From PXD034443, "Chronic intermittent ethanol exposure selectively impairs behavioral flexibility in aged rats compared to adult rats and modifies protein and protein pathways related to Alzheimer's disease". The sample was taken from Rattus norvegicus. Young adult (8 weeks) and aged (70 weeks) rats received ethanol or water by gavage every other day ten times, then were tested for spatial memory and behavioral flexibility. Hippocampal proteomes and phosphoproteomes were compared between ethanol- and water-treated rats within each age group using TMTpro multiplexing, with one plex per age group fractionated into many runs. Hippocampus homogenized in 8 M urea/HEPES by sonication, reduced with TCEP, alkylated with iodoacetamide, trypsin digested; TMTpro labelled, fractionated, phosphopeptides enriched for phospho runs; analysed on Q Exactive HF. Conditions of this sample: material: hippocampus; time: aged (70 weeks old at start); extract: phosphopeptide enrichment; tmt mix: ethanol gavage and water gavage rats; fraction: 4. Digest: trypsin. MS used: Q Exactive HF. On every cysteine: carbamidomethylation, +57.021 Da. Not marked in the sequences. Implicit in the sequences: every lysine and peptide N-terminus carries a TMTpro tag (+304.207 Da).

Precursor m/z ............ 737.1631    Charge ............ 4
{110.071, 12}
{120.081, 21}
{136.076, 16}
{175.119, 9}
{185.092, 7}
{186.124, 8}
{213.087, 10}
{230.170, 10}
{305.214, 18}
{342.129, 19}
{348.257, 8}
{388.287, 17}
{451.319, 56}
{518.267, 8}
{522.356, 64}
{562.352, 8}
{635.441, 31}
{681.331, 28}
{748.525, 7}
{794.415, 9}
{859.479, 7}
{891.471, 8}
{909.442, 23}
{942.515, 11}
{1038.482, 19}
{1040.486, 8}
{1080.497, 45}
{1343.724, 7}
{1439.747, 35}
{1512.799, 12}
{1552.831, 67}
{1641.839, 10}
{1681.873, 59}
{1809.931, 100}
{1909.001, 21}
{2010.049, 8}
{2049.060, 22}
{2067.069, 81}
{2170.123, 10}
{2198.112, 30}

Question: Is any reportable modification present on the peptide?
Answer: Nope.

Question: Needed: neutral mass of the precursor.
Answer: That works out to 2944.623 Da: (m/z − 1.00728) × 4.

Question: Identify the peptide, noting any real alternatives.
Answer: YLEEERPFAIEQVTGMLLAK (high)

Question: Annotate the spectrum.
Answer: y1 at 451.319, y2 at 522.356, y3 at 635.441, y4 at 748.525, b9 at 1439.747, b10 at 1552.831, b11 at 1681.873, b12 at 1809.931, b13 at 1909.001, b14 at 2010.049, b15 at 2067.069, b16 at 2198.112, b15-H2O at 2049.060, a16 at 2170.123, Imm-F at 120.081, Imm-Y at 136.076, whole tag at 305.214

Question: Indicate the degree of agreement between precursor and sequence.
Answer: The m/z should be 737.1630 in theory, so the error is +0.1 ppm.